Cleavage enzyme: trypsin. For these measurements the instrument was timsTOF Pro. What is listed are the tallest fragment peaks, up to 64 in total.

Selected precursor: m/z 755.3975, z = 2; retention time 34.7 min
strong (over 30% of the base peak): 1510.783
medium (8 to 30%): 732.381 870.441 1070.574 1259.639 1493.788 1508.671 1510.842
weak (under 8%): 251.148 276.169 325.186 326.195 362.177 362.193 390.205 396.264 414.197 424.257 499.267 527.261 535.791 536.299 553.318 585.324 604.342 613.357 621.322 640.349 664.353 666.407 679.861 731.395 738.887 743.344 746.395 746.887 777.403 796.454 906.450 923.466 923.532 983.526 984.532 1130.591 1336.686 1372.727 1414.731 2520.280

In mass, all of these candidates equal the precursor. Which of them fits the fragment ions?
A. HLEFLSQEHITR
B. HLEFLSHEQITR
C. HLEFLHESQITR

Answer C: HLEFLHESQITR.

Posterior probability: 99%
Peak annotations: 276.169 y_2; 604.342 y_5; 870.441 y_7; 983.526 y_8; 1130.591 y_9; 1259.639 y_10; 1372.727 y_11; 251.148 b_2; 527.261 b_4; 640.349 b_5; 777.403 b_6; 906.450 b_7; 621.322 y_10-H2O++; 362.177 b_3-H2O; 499.267 a_4; 746.395 p-H2O++; 746.887 p-NH3++; 390.205 internal-LEF